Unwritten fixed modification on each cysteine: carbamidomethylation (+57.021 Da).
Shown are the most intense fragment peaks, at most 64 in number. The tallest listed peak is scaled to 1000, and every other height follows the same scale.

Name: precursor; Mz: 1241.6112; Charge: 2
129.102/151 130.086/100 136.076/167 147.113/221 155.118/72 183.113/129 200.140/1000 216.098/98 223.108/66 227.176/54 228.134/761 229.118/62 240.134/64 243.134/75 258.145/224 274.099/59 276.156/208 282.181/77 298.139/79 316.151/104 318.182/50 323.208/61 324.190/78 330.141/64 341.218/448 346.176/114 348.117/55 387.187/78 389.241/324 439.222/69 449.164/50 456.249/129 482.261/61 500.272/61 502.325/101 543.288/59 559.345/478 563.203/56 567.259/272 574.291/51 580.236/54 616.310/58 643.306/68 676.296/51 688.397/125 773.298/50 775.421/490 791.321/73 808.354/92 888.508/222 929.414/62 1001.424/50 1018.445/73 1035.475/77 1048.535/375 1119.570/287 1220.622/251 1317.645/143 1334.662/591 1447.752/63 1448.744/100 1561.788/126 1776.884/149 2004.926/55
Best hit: NLLDSYTNNINTACLSEGLLEK, 99%
Mods: only the fixed ones | Molecular formula: C105H172N28O39S | Intensity explained: 80% | Bond coverage: 17 of 21 | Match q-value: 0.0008 | Neutral mass: 2481.208 Da
Assignments: 200.140 [a2], 228.134 [b2], 1334.662 [y12], 775.421 [y7], 559.345 [y5], 341.218 [b3], 1048.535 [y9], 389.241 [y3], 1119.570 [y10], 1220.622 [y11], 258.145 [y2-H2O], 888.508 [y8], 147.113 [y1], 276.156 [y2], 136.076 [immonium Y], 129.102 [y1-H2O], 1776.884 [y16], 1317.645 [y12-NH3], 456.249 [b4], 1561.788 [y14], 316.151 [internal LDS], 502.325 [y4], 130.086 [y1-NH3], 1448.744 [y13 M+1], 216.098 [internal TN], 298.139 [internal LDS-H2O], 324.190 [b3-NH3], 387.187 [internal LSEG], 1035.475 [b9], 243.134 [internal LE], 1018.445 [b9-NH3], 439.222 [b4-NH3], 330.141 [internal TNN], 1447.752 [y13], 229.118 [internal LD], 323.208 [b3-H2O], 227.176 [internal LL]

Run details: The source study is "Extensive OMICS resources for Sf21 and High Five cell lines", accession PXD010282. Species listed for the study: Spodoptera frugiperda and Trichoplusia ni. The sample: strain: Sf21; material: cells; extract: tryptic peptides, high pH reversed-phase prefractionated; method: MaxQuant Andromeda peak list, HCD FTMS. The digest was prepared with trypsin. Multiply charged fragments may be listed at their singly charged m/z, since the data were charge-deconvoluted.